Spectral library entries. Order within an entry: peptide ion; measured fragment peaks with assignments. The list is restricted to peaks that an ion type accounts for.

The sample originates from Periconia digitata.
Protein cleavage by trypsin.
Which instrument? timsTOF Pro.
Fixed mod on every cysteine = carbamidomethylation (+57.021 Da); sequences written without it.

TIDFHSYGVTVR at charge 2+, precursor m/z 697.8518
- (531.319 20) y5
- (586.294 29) a5
- (614.289 32) b5
- (694.384 50) y6
- (701.317 18) b6
- (781.414 153) y7
- (846.374 12) b7-H2O
- (918.476 94) y8
- (1065.542 60) y9
- (1180.570 168) y10
- (1394.693 999) p
Confidence in the match: 0.99

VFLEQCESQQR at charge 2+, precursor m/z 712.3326
- (247.146 37) b2
- (360.220 130) b3
- (431.233 47) y3
- (489.264 83) b4
- (518.263 190) y4
- (617.322 93) b5
- (629.289 29) y5-H2O
- (647.307 296) y5
- (662.792 71) y10 2+
- (807.329 461) y6
- (917.382 148) y7-H2O
- (935.396 776) y7
- (1046.423 139) y8-H2O
- (1064.435 727) y8
- (1177.524 999) y9
- (1249.559 50) b10
Confidence in the match: 0.99

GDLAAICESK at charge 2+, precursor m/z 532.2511
- (286.136 97) b3
- (357.174 24) b4
- (363.185 27) y3
- (400.214 17) a5
- (428.213 42) b5
- (446.233 53) y8 2+
- (490.197 14) int ICES
- (523.216 207) y4
- (636.299 403) y5
- (707.334 999) y6
- (778.369 879) y7
- (891.456 174) y8
Confidence in the match: 0.99

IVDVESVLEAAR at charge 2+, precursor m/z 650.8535
- (446.230 203) y4
- (559.312 273) y5
- (643.335 659) b6
- (724.392 103) b7-H2O
- (745.413 788) y7
- (874.457 674) y8
- (1088.550 999) y10
Confidence in the match: 0.99

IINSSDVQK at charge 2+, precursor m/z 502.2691
- (258.141 25) y2-NH3
- (275.167 15) y2
- (341.214 18) b3
- (374.237 16) y3
- (404.140 32) int NSSD
- (663.325 236) y6
- (759.361 27) y7-H2O
- (760.341 162) y7-NH3
- (777.367 999) y7
- (873.423 47) y8-NH3
- (890.450 208) y8
Confidence in the match: 0.99